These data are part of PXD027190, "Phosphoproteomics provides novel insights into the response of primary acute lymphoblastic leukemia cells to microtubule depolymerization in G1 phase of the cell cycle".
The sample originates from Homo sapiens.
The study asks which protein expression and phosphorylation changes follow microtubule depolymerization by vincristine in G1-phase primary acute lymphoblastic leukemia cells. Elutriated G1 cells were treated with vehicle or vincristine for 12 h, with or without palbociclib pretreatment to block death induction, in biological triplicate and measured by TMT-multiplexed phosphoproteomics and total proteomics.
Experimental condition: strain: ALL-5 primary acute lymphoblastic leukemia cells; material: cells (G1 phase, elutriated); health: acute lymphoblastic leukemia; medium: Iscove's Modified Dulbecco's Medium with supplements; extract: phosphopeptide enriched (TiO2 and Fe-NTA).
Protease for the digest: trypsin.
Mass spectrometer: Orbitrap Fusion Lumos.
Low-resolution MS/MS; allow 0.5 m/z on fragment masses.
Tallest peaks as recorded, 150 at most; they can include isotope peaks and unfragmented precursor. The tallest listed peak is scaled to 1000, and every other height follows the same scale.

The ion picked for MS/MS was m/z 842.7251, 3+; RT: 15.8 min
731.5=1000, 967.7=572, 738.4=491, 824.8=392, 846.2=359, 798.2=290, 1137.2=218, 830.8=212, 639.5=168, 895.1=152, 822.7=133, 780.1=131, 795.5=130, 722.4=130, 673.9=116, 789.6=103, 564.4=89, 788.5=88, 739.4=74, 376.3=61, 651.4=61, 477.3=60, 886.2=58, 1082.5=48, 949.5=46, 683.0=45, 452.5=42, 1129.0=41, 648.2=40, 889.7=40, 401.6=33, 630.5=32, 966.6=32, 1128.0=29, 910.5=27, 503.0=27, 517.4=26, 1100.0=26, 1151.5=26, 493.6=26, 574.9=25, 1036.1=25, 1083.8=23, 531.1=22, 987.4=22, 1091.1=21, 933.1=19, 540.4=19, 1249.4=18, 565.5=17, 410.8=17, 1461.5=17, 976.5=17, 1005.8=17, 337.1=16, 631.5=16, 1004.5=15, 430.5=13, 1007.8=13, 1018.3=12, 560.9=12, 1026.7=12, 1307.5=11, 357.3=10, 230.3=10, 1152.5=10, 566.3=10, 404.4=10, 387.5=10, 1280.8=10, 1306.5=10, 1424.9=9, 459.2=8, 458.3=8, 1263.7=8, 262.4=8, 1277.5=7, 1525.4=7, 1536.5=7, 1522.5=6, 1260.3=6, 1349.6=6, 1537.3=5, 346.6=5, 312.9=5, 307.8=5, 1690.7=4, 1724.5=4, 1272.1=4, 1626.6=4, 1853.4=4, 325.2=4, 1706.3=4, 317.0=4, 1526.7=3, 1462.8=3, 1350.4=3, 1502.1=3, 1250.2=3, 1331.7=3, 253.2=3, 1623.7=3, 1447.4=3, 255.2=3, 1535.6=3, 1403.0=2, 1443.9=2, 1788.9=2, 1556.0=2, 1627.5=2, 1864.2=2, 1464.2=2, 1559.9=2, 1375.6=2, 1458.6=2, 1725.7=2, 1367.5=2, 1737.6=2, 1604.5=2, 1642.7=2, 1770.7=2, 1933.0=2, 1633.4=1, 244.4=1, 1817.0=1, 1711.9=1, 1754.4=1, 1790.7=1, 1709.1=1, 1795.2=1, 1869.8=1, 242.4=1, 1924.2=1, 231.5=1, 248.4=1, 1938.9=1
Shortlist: {"[+229.1629]-SSLRETTGSES[+79.9663]DGGDSSSTK[+229.1629]": "75%", "[+229.1629]-SSLRETTGS[+79.9663]ESDGGDSSSTK[+229.1629]": "25%"}
Localization is not certain.
Taxon: Homo sapiens
Measured neutral mass: 2525.153 Da
Fragment annotation, assuming the first: 401.6 (b5++), 452.5 (b6++), 477.3 (y2+), 503.0 (b7++), 517.4 (b3+), 564.4 (y3+), 565.5 (y3+ iso1), 574.9 (b9++), 630.5 (b10-H2O++), 639.5 (b10++), 651.4 (y4+), 673.9 (b11-H3PO4++), 731.5 (b12-H3PO4++), 738.4 (y5+), 739.4 (y5+ iso1), 780.1 (b12++), 788.5 (b14-H3PO4++), 846.2 (b15-H3PO4++), 889.7 (b16-H3PO4++), 895.1 (b15++), 910.5 (y7+), 949.5 (y8-H2O+), 967.7 (y8+), 1082.5 (y9+), 1151.5 (y10-H3PO4+), 1152.5 (y10-H3PO4+ iso1)